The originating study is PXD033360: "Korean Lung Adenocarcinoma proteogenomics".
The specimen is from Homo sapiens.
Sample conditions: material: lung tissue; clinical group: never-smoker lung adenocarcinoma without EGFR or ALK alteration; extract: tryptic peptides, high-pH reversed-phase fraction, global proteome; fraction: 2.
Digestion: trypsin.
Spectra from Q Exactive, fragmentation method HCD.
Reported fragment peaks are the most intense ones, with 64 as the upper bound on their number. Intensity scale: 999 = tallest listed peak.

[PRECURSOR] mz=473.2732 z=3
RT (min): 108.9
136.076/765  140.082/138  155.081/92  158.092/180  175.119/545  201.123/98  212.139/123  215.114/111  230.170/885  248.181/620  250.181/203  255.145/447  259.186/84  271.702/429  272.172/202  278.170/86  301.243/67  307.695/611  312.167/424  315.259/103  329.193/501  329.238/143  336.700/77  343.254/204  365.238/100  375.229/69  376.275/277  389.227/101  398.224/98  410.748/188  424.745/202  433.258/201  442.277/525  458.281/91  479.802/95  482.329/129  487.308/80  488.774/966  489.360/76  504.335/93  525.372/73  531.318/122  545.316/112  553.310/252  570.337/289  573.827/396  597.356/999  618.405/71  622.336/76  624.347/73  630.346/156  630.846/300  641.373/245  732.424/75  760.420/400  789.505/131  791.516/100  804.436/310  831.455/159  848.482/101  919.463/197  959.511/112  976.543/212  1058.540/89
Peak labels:
immonium Y	136.076
int(GP)	155.081
y1-NH3	158.092
y1	175.119
cleaved tag	230.170
b2²⁺	250.181
y2-NH3	255.145
y2	272.172
b3²⁺	307.695
y3-NH3	312.167
a1	315.259
y3	329.193
b1	343.254
b4²⁺	389.227
b5²⁺	424.745
y4	442.277
b2-NH3	482.329
b6²⁺	488.774
b7²⁺	545.316
y5-NH3	553.310
y5	570.337
b8²⁺	573.827
b3-NH3	597.356
y6-NH3	624.347
y6	641.373
b4-NH3	760.420
y7	804.436
b5-NH3	831.455
b5	848.482
y8	919.463
b6-NH3	959.511
b6	976.543
y9-NH3	1058.540
Leading candidate: [+229.1629]-LRDYAQLGPR
Chance of being right: 0.99
Runners-up: nothing close
Elemental formula: C60[13C]4H105N18[15N]O17
Theoretical neutral mass: 1416.8040 Da
Error: -4.4 ppm
Matched intensity: 71%
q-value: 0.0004
Source protein: WASH complex subunit 5 (WASHC5, Q12768)
Position in protein: 661-670
Taxon: Homo sapiens
Neutral mass: 1416.798 Da